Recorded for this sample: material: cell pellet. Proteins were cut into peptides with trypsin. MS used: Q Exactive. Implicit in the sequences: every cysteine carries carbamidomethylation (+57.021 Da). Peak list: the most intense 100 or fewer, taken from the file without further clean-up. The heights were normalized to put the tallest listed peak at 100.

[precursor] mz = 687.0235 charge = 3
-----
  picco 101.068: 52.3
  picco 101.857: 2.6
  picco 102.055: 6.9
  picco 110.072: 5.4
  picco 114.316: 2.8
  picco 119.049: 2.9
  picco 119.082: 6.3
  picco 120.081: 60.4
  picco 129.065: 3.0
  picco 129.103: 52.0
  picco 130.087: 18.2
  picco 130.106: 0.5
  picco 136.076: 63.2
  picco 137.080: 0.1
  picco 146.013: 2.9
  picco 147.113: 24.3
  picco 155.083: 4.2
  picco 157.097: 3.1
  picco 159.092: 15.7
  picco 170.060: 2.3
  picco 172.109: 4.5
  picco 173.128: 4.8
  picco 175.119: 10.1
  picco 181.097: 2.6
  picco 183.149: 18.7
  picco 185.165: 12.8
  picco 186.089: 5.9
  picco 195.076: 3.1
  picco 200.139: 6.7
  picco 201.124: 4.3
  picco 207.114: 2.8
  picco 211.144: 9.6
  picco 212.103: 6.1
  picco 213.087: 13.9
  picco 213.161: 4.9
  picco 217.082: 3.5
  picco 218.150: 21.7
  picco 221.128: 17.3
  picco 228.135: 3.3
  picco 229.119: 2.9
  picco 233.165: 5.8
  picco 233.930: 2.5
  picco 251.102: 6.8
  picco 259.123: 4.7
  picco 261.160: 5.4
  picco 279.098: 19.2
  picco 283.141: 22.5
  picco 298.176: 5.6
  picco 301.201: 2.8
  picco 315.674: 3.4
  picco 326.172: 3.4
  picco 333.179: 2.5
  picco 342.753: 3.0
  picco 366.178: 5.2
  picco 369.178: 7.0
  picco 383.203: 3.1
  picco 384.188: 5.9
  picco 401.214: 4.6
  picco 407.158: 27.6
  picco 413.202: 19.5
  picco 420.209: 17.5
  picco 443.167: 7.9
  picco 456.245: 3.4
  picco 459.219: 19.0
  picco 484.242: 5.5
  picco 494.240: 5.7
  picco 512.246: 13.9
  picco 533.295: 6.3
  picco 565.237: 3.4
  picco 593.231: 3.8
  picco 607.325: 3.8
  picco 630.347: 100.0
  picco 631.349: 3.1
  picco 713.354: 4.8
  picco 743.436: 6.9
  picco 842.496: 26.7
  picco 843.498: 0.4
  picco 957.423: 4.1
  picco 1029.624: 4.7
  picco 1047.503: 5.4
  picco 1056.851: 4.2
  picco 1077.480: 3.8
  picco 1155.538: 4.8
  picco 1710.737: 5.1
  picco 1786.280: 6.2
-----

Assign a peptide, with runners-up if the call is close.
1. YDQWPGQTQIVIPLSDAK	0.99

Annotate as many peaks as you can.
129.103 -> y1-H2O, 130.087 -> y1-NH3, 130.106 -> y1-H2O M+1, 136.076 -> imm. Y, 137.080 -> imm. Y M+1, 147.113 -> y1, 155.083 -> internal PG, 159.092 -> imm. W, 183.149 -> internal IP-CO, 185.165 -> internal IV-CO, 186.089 -> internal GQ, 200.139 -> y2-H2O, 201.124 -> y2-NH3, 211.144 -> internal IP, 213.161 -> internal IV, 218.150 -> y2, 251.102 -> a2, 279.098 -> b2, 283.141 -> internal PGQ, 298.176 -> internal PLS, 315.674 -> y6++, 333.179 -> y3, 384.188 -> internal PGQT, 407.158 -> b3, 413.202 -> internal PLSD, 420.209 -> y4, 484.242 -> internal PLSDA, 512.246 -> internal PGQTQ, 533.295 -> y5, 593.231 -> b4, 630.347 -> y6, 631.349 -> y6 M+1, 743.436 -> y7, 842.496 -> y8, 843.498 -> y8 M+1

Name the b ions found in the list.
b2, b3 and b4.

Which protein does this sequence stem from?
P83100 family protein (TPHV1_40016, A0A0B7GVL0, Treponema phagedenis), residues 170 to 187; it is shared, with other genes numbering 1.